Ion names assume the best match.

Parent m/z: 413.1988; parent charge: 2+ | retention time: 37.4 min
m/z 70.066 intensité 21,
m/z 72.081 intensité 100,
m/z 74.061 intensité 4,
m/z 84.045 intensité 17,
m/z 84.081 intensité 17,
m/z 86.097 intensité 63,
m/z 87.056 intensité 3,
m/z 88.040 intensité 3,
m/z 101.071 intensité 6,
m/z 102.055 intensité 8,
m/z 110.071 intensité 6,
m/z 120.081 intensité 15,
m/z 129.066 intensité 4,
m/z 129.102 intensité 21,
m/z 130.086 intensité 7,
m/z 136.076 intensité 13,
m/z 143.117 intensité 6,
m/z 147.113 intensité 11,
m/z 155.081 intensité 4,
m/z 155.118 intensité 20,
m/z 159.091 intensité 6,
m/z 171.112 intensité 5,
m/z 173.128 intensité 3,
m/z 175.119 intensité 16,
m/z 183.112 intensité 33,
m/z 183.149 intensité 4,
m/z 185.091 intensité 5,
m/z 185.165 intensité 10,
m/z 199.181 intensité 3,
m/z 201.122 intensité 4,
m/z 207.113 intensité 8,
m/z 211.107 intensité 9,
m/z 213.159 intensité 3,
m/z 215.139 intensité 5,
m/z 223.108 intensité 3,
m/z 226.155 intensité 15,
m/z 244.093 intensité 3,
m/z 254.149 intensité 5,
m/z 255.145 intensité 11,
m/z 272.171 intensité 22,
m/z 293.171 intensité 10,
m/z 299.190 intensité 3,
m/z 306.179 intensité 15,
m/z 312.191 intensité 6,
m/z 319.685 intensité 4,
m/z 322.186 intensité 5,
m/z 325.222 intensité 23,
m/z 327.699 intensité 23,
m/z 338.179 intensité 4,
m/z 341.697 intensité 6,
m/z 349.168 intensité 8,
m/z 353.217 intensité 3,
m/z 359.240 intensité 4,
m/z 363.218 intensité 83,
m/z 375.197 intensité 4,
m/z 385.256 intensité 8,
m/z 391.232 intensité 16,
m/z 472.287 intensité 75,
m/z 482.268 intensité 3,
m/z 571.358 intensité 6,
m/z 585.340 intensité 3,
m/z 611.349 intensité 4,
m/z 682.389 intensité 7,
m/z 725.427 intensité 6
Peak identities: 70.066 -> immonium P | 175.119 -> y1 | 120.081 -> immonium F | 136.076 -> immonium Y | 349.168 -> y5(2+) | 101.071 -> a2 | 322.186 -> y2 | 129.066 -> b2 | 88.040 -> immonium D
Sequences that fit:
* GAPYDFR | 0.85
Mods: none; Elemental formula: C38H52N10O11; Monoisotopic mass: 824.3817 Da; Intensity explained: 11%; Bonds covered: 3 of 6; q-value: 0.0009; From protein: Group XV phospholipase A2 (100123760, A0A7M7G7W5); Position in protein: 152-158; Precursor neutral mass: 824.383 Da; Order not fixed by the main ion series: G1-A2, P3-D5

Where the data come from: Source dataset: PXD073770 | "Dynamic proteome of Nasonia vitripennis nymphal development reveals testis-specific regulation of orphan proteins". Derived from Nasonia vitripennis. The sample was digested using trypsin. The peptides were measured on Q Exactive HF.